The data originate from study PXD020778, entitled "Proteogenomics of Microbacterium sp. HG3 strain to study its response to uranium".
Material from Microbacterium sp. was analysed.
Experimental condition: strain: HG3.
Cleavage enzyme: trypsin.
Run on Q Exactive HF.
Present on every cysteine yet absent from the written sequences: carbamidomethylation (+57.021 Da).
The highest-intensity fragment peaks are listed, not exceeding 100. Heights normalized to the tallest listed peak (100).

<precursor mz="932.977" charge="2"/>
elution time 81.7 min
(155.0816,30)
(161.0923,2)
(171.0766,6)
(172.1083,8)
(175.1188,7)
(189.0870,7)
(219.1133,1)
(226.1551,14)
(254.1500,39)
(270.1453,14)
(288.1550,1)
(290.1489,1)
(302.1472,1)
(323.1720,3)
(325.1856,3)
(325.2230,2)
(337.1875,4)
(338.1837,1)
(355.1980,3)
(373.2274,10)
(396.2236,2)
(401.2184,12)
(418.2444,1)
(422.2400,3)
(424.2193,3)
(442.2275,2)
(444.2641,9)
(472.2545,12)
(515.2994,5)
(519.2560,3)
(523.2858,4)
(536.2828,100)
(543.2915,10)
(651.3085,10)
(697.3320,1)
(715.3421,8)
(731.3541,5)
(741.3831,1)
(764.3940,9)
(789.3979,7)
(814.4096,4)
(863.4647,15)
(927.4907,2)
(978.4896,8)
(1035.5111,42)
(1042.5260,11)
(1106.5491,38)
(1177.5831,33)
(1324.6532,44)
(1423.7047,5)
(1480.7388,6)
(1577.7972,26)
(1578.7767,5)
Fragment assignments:
175.1188,y1
338.1837,y2
536.2828,y4
651.3085,y5
764.3940,y6
863.4647,y7
978.4896,y8
1035.5111,y9
1106.5491,y10
1177.5831,y11
1324.6532,y12
1480.7388,y14
1577.7972,y15
789.3979,y15(2+)
189.0870,b2
288.1550,b3
442.2275,b5
519.2560,y4-NH3
171.0766,b2-H2O
270.1453,b3-H2O
424.2193,b5-H2O
523.2858,b6-H2O
161.0923,a2
155.0816,int(PG)
219.1133,int(FA)
254.1500,int(VPG)
290.1489,int(FAA)
401.2184,int(PGVF)
472.2545,int(PGVFA)
543.2915,int(PGVFAA)
Putative peptide: TSVPGVFAAGDVIDPTYR
How sure: very strong
PTMs: none
Molecular formula: C84H129N21O27
Theoretical neutral mass: 1863.9367 Da
Residues whose order the peaks leave open: T1-S2, P15-T16